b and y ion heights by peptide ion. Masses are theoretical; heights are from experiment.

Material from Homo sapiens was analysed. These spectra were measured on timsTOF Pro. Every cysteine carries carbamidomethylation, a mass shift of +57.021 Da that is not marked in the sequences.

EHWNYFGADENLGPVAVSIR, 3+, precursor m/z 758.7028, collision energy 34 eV
371.235 99 y7^2+
474.303 44 y4
503.214 52 b8^2+
545.341 20 y5
625.249 51 b10^2+
644.409 56 y6
670.862 45 y13^2+
682.271 61 b11^2+
730.294 54 b5
741.462 62 y7
767.323 50 b13^2+
798.483 100 y8
854.439 16 y16^2+
877.363 33 b6
911.567 14 y9
934.384 65 b7
1005.421 69 b8
1025.610 33 y10
1120.448 44 b9
1154.653 34 y11

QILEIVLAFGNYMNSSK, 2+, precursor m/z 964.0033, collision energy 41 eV
484.277 84 b4
597.361 78 b5
696.429 45 b6
809.513 47 b7
900.388 56 y8
1047.456 100 y9
1084.640 22 b10
1118.494 64 y10
1231.578 40 y11
1330.646 73 y12

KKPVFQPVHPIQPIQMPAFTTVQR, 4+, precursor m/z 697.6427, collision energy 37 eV
257.197 100 b2
604.341 71 y5
636.385 92 b11^2+
700.414 95 b12^2+
748.940 85 b13^2+
751.410 84 y6
822.447 28 y7
919.500 21 y8
935.032 85 b16^2+
1061.625 24 b9

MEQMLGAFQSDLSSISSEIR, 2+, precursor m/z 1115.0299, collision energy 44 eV
389.149 100 b3
417.246 65 y3
504.278 52 y4
520.189 77 b4
591.310 61 y5
633.273 99 b5
690.295 54 b6
704.394 55 y6
761.332 65 b7
791.426 42 y7
878.458 72 y8
908.400 46 b8
991.542 26 y9
1036.459 57 b9
1193.601 57 y11
1321.659 36 y12
1468.728 45 y13
1539.765 34 y14
1596.786 37 y15

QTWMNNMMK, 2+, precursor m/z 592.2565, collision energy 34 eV
278.153 77 y2
523.237 72 y4
637.280 100 y5
768.320 50 y6
954.399 77 y7

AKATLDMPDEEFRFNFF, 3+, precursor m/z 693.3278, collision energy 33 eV
485.308 37 b5
600.335 100 b6
730.367 57 y5
731.376 44 b7
752.859 79 b13^2+
877.436 26 y6
883.414 67 b15^2+
943.455 55 b9
956.949 40 b16^2+
1006.478 26 y7
1072.498 39 b10
1135.521 20 y8
1250.548 16 y9
1347.600 30 y10

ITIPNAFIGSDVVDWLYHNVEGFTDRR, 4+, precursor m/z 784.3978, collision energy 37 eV
331.220 9 y2
610.356 66 b6
615.802 72 y10^2+
697.334 70 y11^2+
751.385 72 y6
757.424 65 b7
846.916 76 y13^2+
880.427 84 y7
904.429 78 y14^2+
953.963 60 y15^2+
1003.498 79 y16^2+
1104.527 61 y18^2+
1129.589 21 b11
1133.038 50 y19^2+
1189.580 81 y20^2+
1298.633 100 y22^2+
1355.654 53 y23^2+

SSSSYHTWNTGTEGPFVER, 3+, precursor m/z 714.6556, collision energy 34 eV
550.298 55 y4
748.308 92 b14^2+
750.305 100 b7
833.415 60 y7
934.463 76 y8
1050.427 62 b9
1206.575 26 y11

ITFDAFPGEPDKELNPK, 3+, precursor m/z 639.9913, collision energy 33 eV
477.234 36 b4
612.317 94 y11^2+
685.851 39 y12^2+
721.370 100 y13^2+
728.430 39 y6
778.883 57 y14^2+
843.457 42 y7
852.417 37 y15^2+
1223.627 42 y11

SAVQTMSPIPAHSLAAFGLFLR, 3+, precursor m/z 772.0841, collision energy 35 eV
487.251 25 b5
548.355 32 y4
605.377 41 y5
616.351 53 y11^2+
618.292 14 b6
654.324 25 b13^2+
700.396 26 y13^2+
705.324 67 b7
802.376 33 b8
805.464 47 y15^2+
848.980 100 y16^2+
894.520 65 y8
914.501 60 y17^2+
915.460 28 b9
965.024 55 y18^2+
1029.054 34 y19^2+
1094.636 12 y10
1399.784 22 y13

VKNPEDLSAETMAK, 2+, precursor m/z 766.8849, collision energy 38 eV
342.214 100 b3
568.309 86 b5
579.281 80 y5
683.336 39 b6
737.350 57 y7
796.420 56 b7
850.434 44 y8
883.452 40 b8
965.461 60 y9
1094.503 58 y10
1191.556 60 y11
1305.599 32 y12
1315.620 56 b12